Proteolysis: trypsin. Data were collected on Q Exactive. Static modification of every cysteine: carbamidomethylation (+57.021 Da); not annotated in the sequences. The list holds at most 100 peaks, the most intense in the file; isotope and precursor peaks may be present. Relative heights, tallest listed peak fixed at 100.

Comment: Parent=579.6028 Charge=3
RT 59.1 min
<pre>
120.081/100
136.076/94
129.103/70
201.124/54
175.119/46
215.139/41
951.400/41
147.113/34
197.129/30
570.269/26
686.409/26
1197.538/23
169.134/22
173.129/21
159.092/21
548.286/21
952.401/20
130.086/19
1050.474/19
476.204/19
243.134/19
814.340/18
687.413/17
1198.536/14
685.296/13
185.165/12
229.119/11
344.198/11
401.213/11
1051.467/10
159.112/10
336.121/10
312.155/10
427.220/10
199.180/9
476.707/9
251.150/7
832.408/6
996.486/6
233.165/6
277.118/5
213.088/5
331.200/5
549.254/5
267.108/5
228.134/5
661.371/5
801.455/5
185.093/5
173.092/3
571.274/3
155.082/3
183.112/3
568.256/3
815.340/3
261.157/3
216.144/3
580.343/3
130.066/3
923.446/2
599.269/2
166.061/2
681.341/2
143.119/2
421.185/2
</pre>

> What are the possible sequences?
VEDPVFVHEDTYMR
Probability: 0.99
Other contenders: none in contention

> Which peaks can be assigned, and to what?
y1 (175.119) | y4 (570.269) | y5 (685.296) | y6 (814.340) | y7 (951.400) | y7²⁺ (476.204) | y8 (1050.474) | y9 (1197.538) | y9²⁺ (599.269) | b2 (229.119) | b8 (923.446) | a2 (201.124) | PV-CO internal (169.134) | DP-CO internal (185.093) | PV internal (197.129) | DP internal (213.088) | HE internal (267.108) | DPV internal (312.155) | PVF internal (344.198) | imm. F (120.081) | imm. Y (136.076) | y7²⁺ iso1 (476.707) | y4 iso1 (571.274) | y6 iso1 (815.340) | y7 iso1 (952.401) | y9 iso1 (1198.536)